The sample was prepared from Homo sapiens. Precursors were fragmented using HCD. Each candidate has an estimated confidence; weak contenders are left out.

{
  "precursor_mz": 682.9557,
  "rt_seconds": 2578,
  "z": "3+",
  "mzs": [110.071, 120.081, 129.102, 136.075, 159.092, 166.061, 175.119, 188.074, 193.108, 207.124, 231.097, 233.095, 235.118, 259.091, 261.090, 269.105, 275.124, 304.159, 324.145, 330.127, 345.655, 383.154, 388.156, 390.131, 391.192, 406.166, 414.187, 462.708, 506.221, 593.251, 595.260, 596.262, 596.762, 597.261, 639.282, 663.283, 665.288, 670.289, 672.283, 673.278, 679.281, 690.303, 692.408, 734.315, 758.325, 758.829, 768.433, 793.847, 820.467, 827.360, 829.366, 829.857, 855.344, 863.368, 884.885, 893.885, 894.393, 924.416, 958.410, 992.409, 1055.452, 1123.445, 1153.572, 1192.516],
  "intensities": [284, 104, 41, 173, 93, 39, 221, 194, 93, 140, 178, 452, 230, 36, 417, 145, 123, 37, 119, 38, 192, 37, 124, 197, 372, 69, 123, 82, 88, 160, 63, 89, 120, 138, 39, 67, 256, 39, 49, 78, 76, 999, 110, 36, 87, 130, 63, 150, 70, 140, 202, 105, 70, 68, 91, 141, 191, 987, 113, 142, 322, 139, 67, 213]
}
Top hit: MEEAAWHHMPHPSDSER (very high)
Formula: C86H123N27O28S2; Monoisotopic mass: 2045.8472 Da; Precursor error: -1.0 ppm; Share of listed intensity explained: 85%; From protein: CCR4-NOT transcription complex subunit 3 (CNOT3, O75175); Position in protein: 617-633; Neutral mass: 2045.845 Da
Peaks accounted for: 110.071 (H immonium); 159.092 (W immonium); 175.119 (y1); 207.124 (int(PH-CO)); 231.097 (int(EE-CO)); 233.095 (a2); 235.118 (int(PH)); 259.091 (int(EE)); 261.090 (b2); 269.105 (int(HM)); 275.124 (int(HH)); 304.159 (y2); 324.145 (int(WH)); 330.127 (int(EEA)); 345.655 (y6 2+); 390.131 (b3); 391.192 (y3); 406.166 (int(HHM)); 414.187 (y7 2+); 462.708 (y8 2+); 506.221 (y4); 593.251 (y5); 596.262 (y15 3+); 596.762 (y10 2+); 597.261 (y10 2+ isotope); 665.288 (y11 2+); 673.278 (y6-NH3); 679.281 (b11 2+); 690.303 (y6); 758.325 (y12 2+); 758.829 (y12 2+ isotope); 793.847 (y13 2+); 827.360 (y7); 829.366 (y14 2+); 855.344 (b7); 884.885 (y15-H2O 2+); 893.885 (y15 2+); 894.393 (y15 2+ isotope); 924.416 (y8); 958.410 (y16 2+); 992.409 (b8); 1055.452 (y9); 1123.445 (b9); 1192.516 (y10)